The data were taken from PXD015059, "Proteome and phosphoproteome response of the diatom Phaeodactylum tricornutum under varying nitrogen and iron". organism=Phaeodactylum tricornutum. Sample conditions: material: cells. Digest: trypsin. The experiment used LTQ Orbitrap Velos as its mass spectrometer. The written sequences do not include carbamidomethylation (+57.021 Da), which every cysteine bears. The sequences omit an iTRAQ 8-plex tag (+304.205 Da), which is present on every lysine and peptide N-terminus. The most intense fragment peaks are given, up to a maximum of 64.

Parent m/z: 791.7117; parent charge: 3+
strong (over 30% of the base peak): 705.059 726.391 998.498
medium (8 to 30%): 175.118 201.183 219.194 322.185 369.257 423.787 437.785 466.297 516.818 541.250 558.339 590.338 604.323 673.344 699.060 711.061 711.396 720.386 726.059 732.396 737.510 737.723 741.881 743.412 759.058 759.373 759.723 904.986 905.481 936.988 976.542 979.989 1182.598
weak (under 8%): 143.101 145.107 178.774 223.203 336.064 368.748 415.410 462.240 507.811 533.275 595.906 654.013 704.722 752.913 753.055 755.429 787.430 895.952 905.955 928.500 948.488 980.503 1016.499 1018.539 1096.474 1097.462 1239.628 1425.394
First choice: KHGTM[Oxidation]PEVS[Phospho]AAAS[Phospho]FR (confidence 99%)
Modified residues: oxidation on M5, phosphorylation on S9 and phosphorylation on S13
Calculated mass: 2372.1211 Da
Precursor mass error: -3.3 ppm
Matched intensity: 19%
Cleavages seen: 8 of 14
Protein: Nitrate/nitrite transporter (PTTT1_LOCUS48196, A0A8J9X9F9)
Residues: 233-247
Taxon: Phaeodactylum tricornutum
Residues the ladder does not order: P6-V8, S9-S13
Peak assignments: 175.118: y1 | 322.185: y2 | 369.257: b1++ | 437.785: b2++ | 462.240: y4-H3PO4 | 466.297: b3++ | 507.811: b4-H2O++ | 516.818: b4++ | 533.275: y5-H3PO4 | 590.338: b5++ | 604.323: y6-H3PO4 | 737.510: b1 | 752.913: b8++ | 759.058: parent-H3PO4+++ | 787.430: b9-H3PO4++ | 1096.474: y10-H3PO4